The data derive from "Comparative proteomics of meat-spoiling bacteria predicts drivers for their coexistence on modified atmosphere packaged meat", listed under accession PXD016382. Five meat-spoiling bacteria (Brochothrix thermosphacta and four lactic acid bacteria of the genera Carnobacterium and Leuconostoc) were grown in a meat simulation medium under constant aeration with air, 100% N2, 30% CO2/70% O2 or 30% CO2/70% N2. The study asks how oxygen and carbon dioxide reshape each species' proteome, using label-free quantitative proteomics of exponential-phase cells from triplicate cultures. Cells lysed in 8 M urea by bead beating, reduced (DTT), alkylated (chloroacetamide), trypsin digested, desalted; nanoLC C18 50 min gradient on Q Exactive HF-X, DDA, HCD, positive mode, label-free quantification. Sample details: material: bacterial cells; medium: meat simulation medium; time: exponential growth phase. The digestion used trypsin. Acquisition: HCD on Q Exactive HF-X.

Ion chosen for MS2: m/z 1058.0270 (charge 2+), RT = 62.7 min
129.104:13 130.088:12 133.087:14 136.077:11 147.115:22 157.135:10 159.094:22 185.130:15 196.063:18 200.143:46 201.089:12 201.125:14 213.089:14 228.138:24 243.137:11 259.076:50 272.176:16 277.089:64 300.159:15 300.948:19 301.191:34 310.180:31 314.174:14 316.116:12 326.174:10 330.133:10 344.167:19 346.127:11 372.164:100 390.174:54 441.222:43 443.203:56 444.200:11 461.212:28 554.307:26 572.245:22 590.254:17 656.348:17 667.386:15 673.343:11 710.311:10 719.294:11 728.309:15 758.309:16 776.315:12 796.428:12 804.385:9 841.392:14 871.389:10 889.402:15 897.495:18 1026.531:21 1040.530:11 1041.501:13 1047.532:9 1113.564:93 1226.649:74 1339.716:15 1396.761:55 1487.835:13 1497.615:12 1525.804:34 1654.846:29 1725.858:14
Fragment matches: 129.104 -> y1-H2O, 130.088 -> y1-NH3, 136.077 -> immonium Y, 147.115 -> y1, 157.135 -> internal LA-CO, 185.130 -> internal LA, 201.089 -> internal AE, 201.125 -> internal LS, 213.089 -> b2-CH4SO, 243.137 -> internal EL, 259.076 -> b2-H2O, 277.089 -> b2, 300.159 -> internal EGL, 310.180 -> y2, 314.174 -> internal LAE, 316.116 -> internal EEG, 326.174 -> b3-CH4SO, 330.133 -> internal AEE, 372.164 -> b3-H2O, 390.174 -> b3, 441.222 -> y3, 443.203 -> b4-H2O, 461.212 -> b4, 554.307 -> y4, 572.245 -> b5-H2O, 590.254 -> b5, 667.386 -> y5, 719.294 -> b6, 758.309 -> b7-H2O, 776.315 -> b7, 796.428 -> y6, 871.389 -> b8-H2O, 889.402 -> b8, 897.495 -> y7, 1026.531 -> y8, 1113.564 -> y9, 1226.649 -> y10, 1396.761 -> y12, 1525.804 -> y13, 1654.846 -> y14
ID: EM[Oxidation]LAEEGLLSETELLMYK (0.99)
Theoretical neutral mass: 2114.0163 Da
Precursor mass error: +10.9 ppm
Explained intensity: 74%
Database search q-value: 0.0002
Protein: Mini-ribonuclease 3 (mrnC, A0A2R7ZQV2)
Species: Carnobacterium divergens
Neutral mass: 2114.039 Da
Order not shown by the fragments: E1-M2